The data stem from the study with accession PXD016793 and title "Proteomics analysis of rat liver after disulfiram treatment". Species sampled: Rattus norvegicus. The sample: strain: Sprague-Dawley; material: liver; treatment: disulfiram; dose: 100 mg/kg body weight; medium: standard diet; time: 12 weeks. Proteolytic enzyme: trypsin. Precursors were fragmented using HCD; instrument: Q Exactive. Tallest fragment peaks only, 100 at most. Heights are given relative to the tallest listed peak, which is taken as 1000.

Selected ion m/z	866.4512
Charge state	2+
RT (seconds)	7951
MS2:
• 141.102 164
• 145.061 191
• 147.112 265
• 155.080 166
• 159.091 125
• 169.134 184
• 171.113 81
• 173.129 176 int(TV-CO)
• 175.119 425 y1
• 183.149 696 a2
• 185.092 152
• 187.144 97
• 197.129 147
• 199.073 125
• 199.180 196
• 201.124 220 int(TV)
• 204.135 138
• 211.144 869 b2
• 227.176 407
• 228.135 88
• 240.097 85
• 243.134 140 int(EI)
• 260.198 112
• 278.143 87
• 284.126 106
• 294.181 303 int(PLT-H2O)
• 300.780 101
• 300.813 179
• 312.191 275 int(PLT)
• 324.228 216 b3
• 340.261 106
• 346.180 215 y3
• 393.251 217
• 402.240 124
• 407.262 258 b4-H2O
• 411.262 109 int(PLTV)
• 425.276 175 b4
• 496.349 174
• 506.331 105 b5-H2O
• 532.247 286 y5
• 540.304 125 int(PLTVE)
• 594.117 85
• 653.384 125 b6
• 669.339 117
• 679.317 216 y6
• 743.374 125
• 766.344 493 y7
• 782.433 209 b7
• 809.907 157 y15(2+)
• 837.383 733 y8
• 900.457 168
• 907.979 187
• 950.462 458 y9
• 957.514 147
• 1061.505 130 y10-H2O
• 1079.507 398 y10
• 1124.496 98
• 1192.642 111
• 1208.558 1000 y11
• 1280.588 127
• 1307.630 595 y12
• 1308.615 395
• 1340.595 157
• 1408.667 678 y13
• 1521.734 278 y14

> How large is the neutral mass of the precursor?
1730.888 Da, calculated as (m/z − 1.00728) × 2.

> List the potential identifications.
LPLTVEEIASFGEGNR, 0.99

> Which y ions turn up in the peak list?
y1, y3, y5, y6, y7, y8, y9, y10, y11, y12, y13, y14 and y15.

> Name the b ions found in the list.
b2, b3, b4, b6 and b7.

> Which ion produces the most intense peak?
You are looking at y11 at m/z 1208.558, which corresponds to the last 11 residues (EEIASFGEGNR), charge 1+.

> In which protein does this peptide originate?
FYVE and coiled-coil domain-containing protein 1 (Fyco1, D3Z9D2), residues 1323 to 1338.